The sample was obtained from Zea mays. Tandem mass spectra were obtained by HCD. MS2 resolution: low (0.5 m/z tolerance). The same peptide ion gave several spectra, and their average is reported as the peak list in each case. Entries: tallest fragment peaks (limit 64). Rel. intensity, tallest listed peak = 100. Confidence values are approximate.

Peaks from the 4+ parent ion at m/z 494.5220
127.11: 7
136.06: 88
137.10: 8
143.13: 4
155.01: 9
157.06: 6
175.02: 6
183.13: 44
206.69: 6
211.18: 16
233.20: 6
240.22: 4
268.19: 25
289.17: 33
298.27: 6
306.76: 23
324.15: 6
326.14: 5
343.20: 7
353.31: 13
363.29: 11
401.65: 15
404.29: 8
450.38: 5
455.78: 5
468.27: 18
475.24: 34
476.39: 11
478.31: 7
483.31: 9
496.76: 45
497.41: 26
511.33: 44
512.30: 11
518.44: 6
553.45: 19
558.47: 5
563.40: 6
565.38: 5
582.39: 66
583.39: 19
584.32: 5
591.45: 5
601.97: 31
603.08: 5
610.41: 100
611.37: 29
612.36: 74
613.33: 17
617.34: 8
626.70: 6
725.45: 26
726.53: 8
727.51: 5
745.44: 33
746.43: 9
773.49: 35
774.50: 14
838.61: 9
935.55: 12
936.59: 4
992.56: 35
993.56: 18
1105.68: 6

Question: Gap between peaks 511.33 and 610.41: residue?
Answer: The separation is 99.08, consistent with valine (V) at residue mass 99.07.

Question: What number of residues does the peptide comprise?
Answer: 18 residues long.

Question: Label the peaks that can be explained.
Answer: 175.02 y1, 289.17 y3, 404.29 y4, 475.24 y5, 612.36 y6, 725.45 y7, 838.61 y8, 935.55 y9, 468.27 y9++, 992.56 y10, 496.76 y10++, 1105.68 y11, 553.45 y11++, 601.97 y12++, 401.65 y12+++, 343.20 b2, 511.33 b4, 610.41 b5, 773.49 b6, 157.06 y1-H2O, 745.44 a6, 306.76 y6++ or y9-H2O+++, 363.29 y7++ or y11-H2O+++, 582.39 b16+++ or a5, 136.06 Y immonium, 476.39 y5 13C, 512.30 b4 13C, 611.37 b5 13C, 613.33 y6 13C, 726.53 y7 13C, 774.50 b6 13C, 936.59 y9 13C, 993.56 y10 13C

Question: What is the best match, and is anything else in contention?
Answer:
- RWPAVYPIGPLIHADGGR (0.99)

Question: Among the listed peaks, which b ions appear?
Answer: b2, b4, b5 and b6.

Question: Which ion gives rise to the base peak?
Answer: The peak at m/z 610.41 comes from b5, that is, the first 5 residues (RWPAV), charge 1+.